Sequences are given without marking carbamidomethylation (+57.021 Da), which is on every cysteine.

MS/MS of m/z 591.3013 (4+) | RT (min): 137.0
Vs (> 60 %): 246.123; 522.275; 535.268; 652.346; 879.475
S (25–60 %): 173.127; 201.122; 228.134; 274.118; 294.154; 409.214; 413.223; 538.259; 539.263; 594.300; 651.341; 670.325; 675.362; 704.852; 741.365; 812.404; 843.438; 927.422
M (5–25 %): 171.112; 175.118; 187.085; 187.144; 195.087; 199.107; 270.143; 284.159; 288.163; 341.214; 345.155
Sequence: GHVVNSVNFPTAVLDAAAADHTR (confidence 0.90)
Calculated mass: 2361.1826 Da; Share of listed intensity explained: 28%; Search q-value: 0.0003
Assigned peaks:
594.300  b6+
675.362  b7-H2O+
670.325  y6+
294.154  b3+
741.365  y7+
812.404  y8+
413.223  y3+
927.422  y9+
704.852  y14++
270.143  int. PTA
175.118  y1+
195.087  b2+

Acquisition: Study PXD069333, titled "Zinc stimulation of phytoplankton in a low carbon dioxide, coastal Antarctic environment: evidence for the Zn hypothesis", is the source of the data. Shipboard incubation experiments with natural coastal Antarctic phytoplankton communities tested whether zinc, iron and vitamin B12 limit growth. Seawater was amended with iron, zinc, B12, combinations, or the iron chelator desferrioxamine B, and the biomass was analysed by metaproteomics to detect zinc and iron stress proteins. Digestion: trypsin. For these measurements the instrument was Orbitrap Fusion.